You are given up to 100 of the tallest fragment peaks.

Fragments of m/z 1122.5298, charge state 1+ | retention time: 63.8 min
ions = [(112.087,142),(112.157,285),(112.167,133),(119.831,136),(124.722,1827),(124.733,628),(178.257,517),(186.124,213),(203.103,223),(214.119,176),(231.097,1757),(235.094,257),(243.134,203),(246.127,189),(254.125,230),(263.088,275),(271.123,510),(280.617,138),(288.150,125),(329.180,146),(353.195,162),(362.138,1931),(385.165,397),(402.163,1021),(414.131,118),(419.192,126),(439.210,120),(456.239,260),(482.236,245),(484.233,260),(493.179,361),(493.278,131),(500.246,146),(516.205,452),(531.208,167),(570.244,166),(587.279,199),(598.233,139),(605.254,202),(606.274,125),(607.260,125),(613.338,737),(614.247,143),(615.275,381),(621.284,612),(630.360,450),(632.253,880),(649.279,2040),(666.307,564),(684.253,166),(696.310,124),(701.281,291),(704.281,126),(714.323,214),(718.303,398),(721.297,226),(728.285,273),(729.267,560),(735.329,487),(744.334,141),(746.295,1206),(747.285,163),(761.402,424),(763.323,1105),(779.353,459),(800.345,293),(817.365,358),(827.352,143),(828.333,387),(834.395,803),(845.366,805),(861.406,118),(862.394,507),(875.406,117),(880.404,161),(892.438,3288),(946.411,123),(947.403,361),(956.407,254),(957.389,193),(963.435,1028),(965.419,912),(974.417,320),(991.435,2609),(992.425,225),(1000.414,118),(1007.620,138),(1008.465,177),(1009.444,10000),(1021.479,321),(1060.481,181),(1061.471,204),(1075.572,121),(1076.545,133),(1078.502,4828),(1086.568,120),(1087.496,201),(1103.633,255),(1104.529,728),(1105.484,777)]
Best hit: TEMMRNVEL
Reliability: confident
Theoretical neutral mass: 1121.5209 Da
Precursor error: +1.4 ppm
Matched intensity: 40%
Backbone bonds with an ion: 8 of 8
Source protein: Exocyst complex component 3 (EXOC3, O60645)
Location: 350-358
Protein's organism: Homo sapiens
Order not shown by the fragments: none
Peak assignments:
630.360 → y5
761.402 → y6
892.438 → y7
1021.479 → y8
231.097 → b2
362.138 → b3
493.179 → b4
649.279 → b5
763.323 → b6
862.394 → b7
991.435 → b8
243.134 → y2-H2O
613.338 → y5-NH3
875.406 → y7-NH3
632.253 → b5-NH3
746.295 → b6-NH3
845.366 → b7-NH3
974.417 → b8-NH3
203.103 → a2
621.284 → a5
735.329 → a6
834.395 → a7
963.435 → a8
1104.529 → parent-H2O
419.192 → int MMR
112.087 → R-NH3 immonium

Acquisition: The sample under study is from Homo sapiens. Digestion: none; peptides measured without protease treatment. How were the ions fragmented? By HCD.